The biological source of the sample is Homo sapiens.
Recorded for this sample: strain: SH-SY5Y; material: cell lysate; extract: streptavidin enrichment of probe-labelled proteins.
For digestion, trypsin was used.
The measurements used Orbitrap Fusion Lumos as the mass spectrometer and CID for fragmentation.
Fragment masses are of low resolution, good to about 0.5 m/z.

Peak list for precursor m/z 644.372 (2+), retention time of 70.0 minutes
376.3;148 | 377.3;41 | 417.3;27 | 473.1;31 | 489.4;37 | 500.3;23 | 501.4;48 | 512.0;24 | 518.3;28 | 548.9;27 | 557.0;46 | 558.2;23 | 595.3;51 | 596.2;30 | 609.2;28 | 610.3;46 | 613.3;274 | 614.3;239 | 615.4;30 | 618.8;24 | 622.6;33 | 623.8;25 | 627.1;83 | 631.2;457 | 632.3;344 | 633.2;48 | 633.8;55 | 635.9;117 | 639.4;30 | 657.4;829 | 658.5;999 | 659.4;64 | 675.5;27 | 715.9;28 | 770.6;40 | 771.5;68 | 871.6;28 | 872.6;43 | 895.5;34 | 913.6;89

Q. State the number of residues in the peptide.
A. The peptide has 10 residues.

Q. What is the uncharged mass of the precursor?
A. The m/z less the proton mass (1.00728), all multiplied by 2, is 1286.729 Da.

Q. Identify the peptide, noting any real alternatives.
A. TDAETLPALK[+229.1629]
Match confidence: 99%
Other possibilities: none close

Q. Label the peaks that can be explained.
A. 376.3 is y1, 489.4 is y2, 657.4 is y4, 770.6 is y5, 871.6 is y6, 417.3 is b4, 518.3 is b5, 631.2 is b6, 500.3 is b5-H2O, 613.3 is b6-H2O, 377.3 is y1 iso1

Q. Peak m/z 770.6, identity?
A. What appears at m/z 770.6 is y5, namely the last 5 residues (LPALK), charge 1+.

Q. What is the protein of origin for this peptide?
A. Bifunctional 3'-phosphoadenosine 5'-phosphosulfate synthase 1 (PAPSS1, O43252), residues 249 to 258.